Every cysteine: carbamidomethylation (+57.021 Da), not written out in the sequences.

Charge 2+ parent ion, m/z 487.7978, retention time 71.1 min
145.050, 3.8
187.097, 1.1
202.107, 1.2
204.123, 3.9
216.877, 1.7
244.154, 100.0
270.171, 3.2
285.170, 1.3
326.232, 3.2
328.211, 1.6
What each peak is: no ion series assigned
Potential peptides: {"INSLSSLLK": "60%"}

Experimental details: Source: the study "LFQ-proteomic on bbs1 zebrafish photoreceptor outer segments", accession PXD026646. The biological material was derived from Danio rerio. Study of the role of Bbs1/BBSome in zebrafish photoreceptor outer segment protein composition. Outer segments were mechanically isolated and sucrose-gradient enriched from adult (5 month) zygotic bbs1 mutants and wild-type sibling controls (4 pooled samples each) and analysed by label-free quantitative proteomics. Sample details: material: photoreceptor outer segments (retina); genotype: bbs1 knockout; time: adult, 5 months; extract: sucrose gradient enriched outer segments. The digest was prepared with trypsin. Mass spectrometer: Q Exactive HF. Fragmentation method: HCD.